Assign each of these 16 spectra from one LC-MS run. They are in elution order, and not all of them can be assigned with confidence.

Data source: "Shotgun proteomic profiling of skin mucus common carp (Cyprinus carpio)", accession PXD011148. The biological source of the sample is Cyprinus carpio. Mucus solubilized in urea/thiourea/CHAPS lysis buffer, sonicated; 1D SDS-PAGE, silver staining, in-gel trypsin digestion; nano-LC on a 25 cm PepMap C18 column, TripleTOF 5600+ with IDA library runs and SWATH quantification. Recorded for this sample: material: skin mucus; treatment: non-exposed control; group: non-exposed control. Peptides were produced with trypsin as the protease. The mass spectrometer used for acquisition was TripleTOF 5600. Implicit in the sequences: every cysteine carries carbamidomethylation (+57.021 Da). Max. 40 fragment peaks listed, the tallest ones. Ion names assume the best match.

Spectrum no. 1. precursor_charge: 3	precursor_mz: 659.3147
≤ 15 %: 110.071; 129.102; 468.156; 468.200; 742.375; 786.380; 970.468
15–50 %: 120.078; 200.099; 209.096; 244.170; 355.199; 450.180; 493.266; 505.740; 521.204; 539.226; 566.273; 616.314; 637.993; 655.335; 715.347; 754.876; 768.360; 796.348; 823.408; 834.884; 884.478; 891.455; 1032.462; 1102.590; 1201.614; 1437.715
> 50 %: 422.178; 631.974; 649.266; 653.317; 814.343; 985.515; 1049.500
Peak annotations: y2 at 244.170, y9 at 1049.500, y11++ at 655.335, y12 at 1437.715, y13++ at 754.876, y14++ at 823.408, b6 at 539.226, b8 at 814.343, y1-H2O at 129.102, y3-NH3 at 355.199, y9-NH3 at 1032.462, b5-H2O at 450.180, b6-H2O at 521.204, b7-H2O at 649.266, b8-H2O at 796.348, b10-H2O++ at 505.740, precursor-H2O+++ at 653.317, imm. H at 110.071, imm. F at 120.078
Putative IDs:
1) EGSGHAQFITGTDRM[Oxidation]QPK, probability 90%
Measured neutral mass: 1974.922 Da

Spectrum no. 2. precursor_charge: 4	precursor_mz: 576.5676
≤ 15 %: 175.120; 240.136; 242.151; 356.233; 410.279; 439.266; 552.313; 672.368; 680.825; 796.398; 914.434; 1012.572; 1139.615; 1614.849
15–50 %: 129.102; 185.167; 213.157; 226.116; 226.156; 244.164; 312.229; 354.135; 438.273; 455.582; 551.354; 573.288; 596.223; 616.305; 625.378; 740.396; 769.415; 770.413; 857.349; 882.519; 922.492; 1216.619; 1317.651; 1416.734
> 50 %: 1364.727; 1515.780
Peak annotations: y1 at 175.120, y5 at 625.378, y7 at 882.519, y9 at 1139.615, y11 at 1364.727, y11+++ at 455.582, b3 at 356.233, b2-NH3 at 240.136, b4-NH3 at 438.273, b5-NH3 at 551.354, b8-NH3 at 922.492, int VVL at 312.229
Putative IDs:
1) QKVVLQQDPQQEKEHSILR, probability 90%
Measured neutral mass: 2302.241 Da

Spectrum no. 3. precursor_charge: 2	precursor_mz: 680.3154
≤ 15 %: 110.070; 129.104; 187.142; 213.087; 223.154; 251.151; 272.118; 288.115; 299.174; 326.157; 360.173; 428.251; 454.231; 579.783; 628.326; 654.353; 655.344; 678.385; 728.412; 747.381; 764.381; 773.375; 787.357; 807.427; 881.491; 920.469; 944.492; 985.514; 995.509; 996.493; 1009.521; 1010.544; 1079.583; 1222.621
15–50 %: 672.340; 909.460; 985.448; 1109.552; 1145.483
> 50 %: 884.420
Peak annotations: y4 at 454.231, y6 at 672.340, y7 at 787.357, y8 at 884.420, y9 at 985.448, y10 at 1145.483, a2 at 187.142
Putative IDs:
1) LTCTPDFAYGSK, probability 99%
Measured neutral mass: 1358.616 Da

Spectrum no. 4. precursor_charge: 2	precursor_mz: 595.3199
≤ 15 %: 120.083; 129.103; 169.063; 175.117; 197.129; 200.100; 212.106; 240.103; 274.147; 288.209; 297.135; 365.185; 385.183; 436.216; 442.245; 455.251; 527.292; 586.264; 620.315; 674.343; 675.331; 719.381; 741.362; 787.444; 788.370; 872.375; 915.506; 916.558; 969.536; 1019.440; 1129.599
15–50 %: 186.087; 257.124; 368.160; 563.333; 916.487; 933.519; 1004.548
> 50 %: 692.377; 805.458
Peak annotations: y1 at 175.117, y4 at 563.333, y5 at 692.377, y6 at 805.458, y7 at 933.519, y8 at 1004.548, b2 at 186.087, b3 at 257.124, b4 at 385.183, y6-H2O at 787.444, y7-H2O at 915.506, y7-NH3 at 916.487, b2-NH3 at 169.063, b4-NH3 at 368.160, imm. F at 120.083
Putative IDs:
1) ANAQLEFQIR, probability 99%
Source protein: Keratin, type I cytoskeletal 19-like (LOC109047303, A0A8C2CX00)
Taxon: Cyprinus carpio
Measured neutral mass: 1188.625 Da

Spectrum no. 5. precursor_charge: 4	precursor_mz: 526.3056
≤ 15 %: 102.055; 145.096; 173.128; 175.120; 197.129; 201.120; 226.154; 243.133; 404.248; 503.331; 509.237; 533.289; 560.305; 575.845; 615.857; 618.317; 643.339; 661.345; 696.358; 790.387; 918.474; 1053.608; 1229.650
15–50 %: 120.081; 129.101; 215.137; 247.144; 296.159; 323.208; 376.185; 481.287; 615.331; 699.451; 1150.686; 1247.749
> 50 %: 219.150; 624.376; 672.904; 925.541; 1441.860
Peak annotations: y1 at 175.120, y4 at 503.331, y6 at 699.451, y8 at 925.541, y10 at 1150.686, y10++ at 575.845, y11 at 1247.749, y11++ at 624.376, y12++ at 672.904, y13 at 1441.860, y13+++ at 481.287, b2 at 247.144, b3 at 376.185, b5 at 560.305, b6 at 661.345, y11-NH3++ at 615.857, b6-H2O at 643.339, a2 at 219.150, int PV at 197.129, int EI-CO at 215.137, int PK at 226.154, int EI at 243.133, int TPP at 296.159, int PPK at 323.208, imm. E at 102.055, imm. F at 120.081
Putative IDs:
1) FVEIATPPPPKPEPVVTKR, probability 99%
Source protein: Keratin, type I cytoskeletal 19-like (LOC109047303, A0A8C2CX00)
Taxon: Cyprinus carpio
Measured neutral mass: 2101.193 Da

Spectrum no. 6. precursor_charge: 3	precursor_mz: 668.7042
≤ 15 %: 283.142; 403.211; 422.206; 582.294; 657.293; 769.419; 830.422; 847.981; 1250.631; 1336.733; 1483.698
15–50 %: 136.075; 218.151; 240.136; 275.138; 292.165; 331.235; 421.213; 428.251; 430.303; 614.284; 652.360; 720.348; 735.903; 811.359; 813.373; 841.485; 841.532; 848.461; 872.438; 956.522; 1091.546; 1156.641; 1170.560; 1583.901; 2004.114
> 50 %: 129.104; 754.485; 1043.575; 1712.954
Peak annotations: y2 at 218.151, y3 at 331.235, y4 at 430.303, y7 at 754.485, y9 at 956.522, y10 at 1043.575, y11 at 1156.641, y14++ at 735.903, y15 at 1583.901, y16 at 1712.954, b2 at 292.165, b3 at 421.213, b6 at 720.348, b7 at 848.461, b10++ at 582.294, b11 at 1250.631, y1-H2O at 129.104, y16-H2O++ at 847.981, b2-NH3 at 275.138, precursor at 2004.114, int KELG at 428.251, imm. Y at 136.075
Putative IDs:
1) YKELGEKLSDSPNIVIAK, probability 99%
Measured neutral mass: 2003.091 Da

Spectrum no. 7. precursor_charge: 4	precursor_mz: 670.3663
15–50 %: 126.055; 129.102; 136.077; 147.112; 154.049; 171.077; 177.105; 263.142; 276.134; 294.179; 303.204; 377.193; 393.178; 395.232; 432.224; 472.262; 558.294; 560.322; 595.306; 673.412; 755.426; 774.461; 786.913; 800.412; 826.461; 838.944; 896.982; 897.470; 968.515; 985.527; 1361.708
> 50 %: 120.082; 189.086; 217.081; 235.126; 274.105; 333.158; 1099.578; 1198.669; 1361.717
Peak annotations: y1 at 147.112, y3 at 303.204, y5 at 560.322, y6 at 673.412, y7 at 774.461, b4 at 377.193, b8 at 755.426, b9 at 826.461, y1-H2O at 129.102, y4-NH3 at 472.262, y9-H2O at 985.527
Putative IDs:
1) AAPHPPALAVLSHTPSGATQTIAWVGK, probability 90%
Measured neutral mass: 2677.436 Da

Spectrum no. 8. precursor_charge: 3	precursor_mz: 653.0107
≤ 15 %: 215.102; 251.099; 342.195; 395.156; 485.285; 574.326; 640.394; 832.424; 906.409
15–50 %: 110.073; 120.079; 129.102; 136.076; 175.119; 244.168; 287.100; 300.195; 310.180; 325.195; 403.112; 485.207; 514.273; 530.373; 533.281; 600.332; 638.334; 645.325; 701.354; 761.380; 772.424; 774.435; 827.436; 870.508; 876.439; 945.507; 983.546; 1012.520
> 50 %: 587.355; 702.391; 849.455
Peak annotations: y1 at 175.119, y5 at 587.355, y6 at 702.391, y7 at 849.455, y8 at 1012.520, b8 at 945.507, y7-NH3 at 832.424, int DGN at 287.100, imm. F at 120.079, imm. Y at 136.076
Putative IDs:
1) ALEKFLQDYFDGNLKR, probability 90%
Measured neutral mass: 1956.010 Da

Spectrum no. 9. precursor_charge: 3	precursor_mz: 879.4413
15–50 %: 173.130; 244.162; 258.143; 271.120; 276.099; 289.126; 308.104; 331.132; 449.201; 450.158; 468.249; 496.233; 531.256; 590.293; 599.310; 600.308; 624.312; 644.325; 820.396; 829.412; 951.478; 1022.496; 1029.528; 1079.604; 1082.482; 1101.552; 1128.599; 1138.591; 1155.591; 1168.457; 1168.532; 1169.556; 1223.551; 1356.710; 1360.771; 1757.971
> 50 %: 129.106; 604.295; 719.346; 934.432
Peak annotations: y2 at 244.162, y6 at 719.346, y7 at 820.396, y8 at 934.432, y10 at 1168.532, b6 at 644.325, b10 at 1029.528, b11 at 1128.599, y20-H2O++ at 1101.552, a2 at 173.130
Putative IDs:
1) SITDNIEKAGVINLSM[Oxidation]NTPAFCKP, probability 90%
Measured neutral mass: 2635.302 Da

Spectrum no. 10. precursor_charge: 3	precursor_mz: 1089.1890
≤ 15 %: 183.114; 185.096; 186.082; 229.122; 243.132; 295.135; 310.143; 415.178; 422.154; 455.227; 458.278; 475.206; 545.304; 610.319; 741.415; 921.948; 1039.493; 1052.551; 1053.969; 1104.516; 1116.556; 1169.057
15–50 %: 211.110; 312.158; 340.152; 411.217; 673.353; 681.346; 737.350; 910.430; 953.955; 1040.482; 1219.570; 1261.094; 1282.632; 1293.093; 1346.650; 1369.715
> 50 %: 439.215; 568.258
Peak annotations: y6 at 737.350, y9 at 1116.556, y11 at 1346.650, y16++ at 910.430, y17++ at 953.955, y20++ at 1104.516, y21++ at 1169.057, y22++ at 1219.570, y23++ at 1293.093, b2 at 211.110, b3 at 340.152, b4 at 439.215, b5 at 568.258, b6 at 681.346, y5-CH4SO at 545.304, y9-CH4SO at 1052.551, y17-CH4SO++ at 921.948, b9-H2O at 1040.482, a2 at 183.114, a3 at 312.158, int EL at 243.132
Putative IDs:
1) [Gln->pyro-Glu]-QVEVELFTETTVSGSSEITENHKQSM[Oxidation]SLR, probability 90%
Measured neutral mass: 3264.545 Da

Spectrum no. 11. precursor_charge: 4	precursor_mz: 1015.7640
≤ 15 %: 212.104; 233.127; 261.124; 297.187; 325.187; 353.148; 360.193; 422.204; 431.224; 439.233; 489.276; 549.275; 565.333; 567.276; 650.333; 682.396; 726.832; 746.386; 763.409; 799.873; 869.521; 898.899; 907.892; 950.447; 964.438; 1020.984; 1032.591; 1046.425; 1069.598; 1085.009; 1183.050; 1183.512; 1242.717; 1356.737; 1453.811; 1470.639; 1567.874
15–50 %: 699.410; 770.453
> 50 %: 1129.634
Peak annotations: y5 at 489.276, y7 at 699.410, y8 at 770.453, y9 at 869.521, y10 at 1032.591, y11 at 1129.634, y12 at 1242.717, y13 at 1356.737, y14 at 1453.811, y15 at 1567.874, b10 at 1046.425, b11 at 1183.512, b14 at 1470.639, b17++ at 907.892, b18++ at 964.438, b19++ at 1020.984, b20++ at 1085.009, b22++ at 1183.050, y7-NH3 at 682.396, b14-H2O++ at 726.832, b17-H2O++ at 898.899, int NP at 212.104, int PY-CO at 233.127, int PY at 261.124, int QPV at 325.187, int PYV at 360.193, int PVQN at 439.233
Putative IDs:
1) ITTMCSSHGAHSTVQSEILQPVQNPNLPYVAPISGGLR, probability 90%
Source protein: Uncharacterized protein lgals4 isoform X1 (lgals4, A0A9R0BD24)
Taxon: Cyprinus carpio
Measured neutral mass: 4059.027 Da

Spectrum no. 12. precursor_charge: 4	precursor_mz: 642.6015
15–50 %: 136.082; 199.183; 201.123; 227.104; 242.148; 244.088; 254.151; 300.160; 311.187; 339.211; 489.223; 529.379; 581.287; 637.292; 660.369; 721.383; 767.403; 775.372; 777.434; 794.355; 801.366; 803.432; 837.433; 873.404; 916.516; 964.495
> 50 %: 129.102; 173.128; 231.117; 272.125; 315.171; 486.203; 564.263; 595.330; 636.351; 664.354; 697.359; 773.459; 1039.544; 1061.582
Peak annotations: y12++ at 697.359, y14++ at 803.432, b6 at 664.354, b7 at 777.434, b10 at 1061.582, b12++ at 636.351, y1-H2O at 129.102
Putative IDs:
1) KGMALYIQGVIPTNAGRFEINFK, probability 90%
Measured neutral mass: 2566.377 Da

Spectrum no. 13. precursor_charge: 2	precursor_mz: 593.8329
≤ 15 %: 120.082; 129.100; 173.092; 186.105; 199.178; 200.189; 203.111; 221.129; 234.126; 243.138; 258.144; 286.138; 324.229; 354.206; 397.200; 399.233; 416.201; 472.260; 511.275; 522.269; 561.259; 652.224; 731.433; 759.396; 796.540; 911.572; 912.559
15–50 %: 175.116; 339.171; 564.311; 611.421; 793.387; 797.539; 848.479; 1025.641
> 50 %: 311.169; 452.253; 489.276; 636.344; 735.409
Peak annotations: y1 at 175.116, y5 at 489.276, y6 at 636.344, y7 at 735.409, b4 at 339.171, b5 at 452.253, y5-NH3 at 472.260, a4 at 311.169, int VGT at 258.144, imm. F at 120.082
Putative IDs:
1) [Gln->pyro-Glu]-QGGILVFGVGTR, probability 90%
Measured neutral mass: 1185.651 Da

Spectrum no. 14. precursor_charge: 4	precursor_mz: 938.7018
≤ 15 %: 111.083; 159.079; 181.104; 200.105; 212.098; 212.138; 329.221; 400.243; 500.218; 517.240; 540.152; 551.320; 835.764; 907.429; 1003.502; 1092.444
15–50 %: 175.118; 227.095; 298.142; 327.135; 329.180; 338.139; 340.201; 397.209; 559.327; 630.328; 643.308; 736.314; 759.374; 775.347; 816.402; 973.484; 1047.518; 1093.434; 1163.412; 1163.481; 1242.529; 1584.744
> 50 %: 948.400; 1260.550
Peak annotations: y1 at 175.118, y6 at 736.314, y8 at 948.400, y10 at 1092.444, y11 at 1163.481, y12 at 1260.550, y15 at 1584.744, b2 at 159.079, b6 at 630.328, b7 at 759.374, y12-H2O at 1242.529, y21-H2O++ at 1047.518, int AEP at 298.142, int KPN at 340.201, int PEAV at 397.209
Putative IDs:
1) ASLQMVEDGAEPEAVIAALGSKPNIPAGSPDDETTDR, probability 90%
Measured neutral mass: 3750.778 Da

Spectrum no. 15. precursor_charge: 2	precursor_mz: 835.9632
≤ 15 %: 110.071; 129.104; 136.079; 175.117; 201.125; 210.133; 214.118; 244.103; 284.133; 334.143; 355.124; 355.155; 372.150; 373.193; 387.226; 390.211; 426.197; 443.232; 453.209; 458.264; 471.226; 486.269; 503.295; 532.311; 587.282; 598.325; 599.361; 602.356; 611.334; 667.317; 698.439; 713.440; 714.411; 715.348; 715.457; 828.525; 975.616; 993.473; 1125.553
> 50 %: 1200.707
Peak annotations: y1 at 175.117, y4 at 390.211, y5 at 503.295, y6 at 602.356, y7 at 715.457, y8 at 828.525, y9 at 975.616, y11 at 1200.707, b4 at 372.150, b5 at 471.226, y5-NH3 at 486.269, b4-NH3 at 355.124, b5-H2O at 453.209, int NV at 214.118
Putative IDs:
1) AGENVPQFLIVLTGGR, probability 99%
Measured neutral mass: 1669.912 Da

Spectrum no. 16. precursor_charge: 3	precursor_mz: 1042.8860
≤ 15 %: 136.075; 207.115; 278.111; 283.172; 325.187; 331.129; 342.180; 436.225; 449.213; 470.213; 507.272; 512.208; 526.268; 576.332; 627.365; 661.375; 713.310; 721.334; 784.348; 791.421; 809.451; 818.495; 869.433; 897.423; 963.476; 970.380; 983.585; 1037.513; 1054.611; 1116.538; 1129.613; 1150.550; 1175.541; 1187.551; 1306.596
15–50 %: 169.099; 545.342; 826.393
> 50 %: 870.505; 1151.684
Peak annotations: y5 at 545.342, y8 at 870.505, y9 at 983.585, y10 at 1054.611, y11 at 1151.684, y11++ at 576.332, b4 at 512.208, y22-NH3++ at 1129.613, b8-NH3 at 963.476, a2 at 207.115, int YN at 278.111, imm. Y at 136.075
Putative IDs:
1) AYYNILNQVAPKGDEEGIPAIPIDISGIR, probability 60%
Measured neutral mass: 3125.636 Da